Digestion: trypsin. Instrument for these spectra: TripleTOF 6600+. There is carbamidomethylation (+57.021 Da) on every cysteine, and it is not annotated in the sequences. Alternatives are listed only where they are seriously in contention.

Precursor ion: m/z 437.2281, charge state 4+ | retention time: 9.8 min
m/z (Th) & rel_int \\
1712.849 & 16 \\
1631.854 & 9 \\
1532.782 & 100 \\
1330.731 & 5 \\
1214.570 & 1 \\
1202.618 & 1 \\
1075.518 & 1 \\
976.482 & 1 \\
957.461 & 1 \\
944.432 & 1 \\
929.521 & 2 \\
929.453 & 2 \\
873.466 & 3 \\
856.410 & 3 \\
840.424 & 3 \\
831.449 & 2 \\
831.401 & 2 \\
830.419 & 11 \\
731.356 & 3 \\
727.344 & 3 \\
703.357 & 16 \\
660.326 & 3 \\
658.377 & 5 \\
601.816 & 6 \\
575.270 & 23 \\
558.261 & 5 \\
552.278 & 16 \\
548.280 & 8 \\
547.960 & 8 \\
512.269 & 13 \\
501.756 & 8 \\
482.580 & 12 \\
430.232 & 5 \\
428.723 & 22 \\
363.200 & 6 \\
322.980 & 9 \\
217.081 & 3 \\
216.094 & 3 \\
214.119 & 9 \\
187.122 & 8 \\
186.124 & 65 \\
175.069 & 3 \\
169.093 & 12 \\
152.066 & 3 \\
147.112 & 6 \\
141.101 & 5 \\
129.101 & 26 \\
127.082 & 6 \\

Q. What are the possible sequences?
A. NVSDKVTEAVKPDSEK
Probability correct: 0.99
Runners-up: none

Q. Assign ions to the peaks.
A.
- 129.101: y1-H2O
- 147.112: y1
- 186.124: a2
- 214.119: b2
- 217.081: internal SE
- 428.723: y8-NH3^2+
- 430.232: internal VSDK
- 482.580: y13^3+
- 501.756: y9^2+
- 552.278: y10^2+
- 575.270: y5
- 601.816: y11^2+
- 703.357: y6
- 856.410: b8-NH3
- 873.466: y8
- 1202.618: y11
- 1330.731: y12
- 1532.782: y14
- 1631.854: y15

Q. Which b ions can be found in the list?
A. b2.

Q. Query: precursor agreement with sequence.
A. Theory gives m/z 437.2284; the error is then -0.6 ppm.

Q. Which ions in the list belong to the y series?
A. y1, y5, y6, y8, y9, y10, y11, y12, y13, y14 and y15.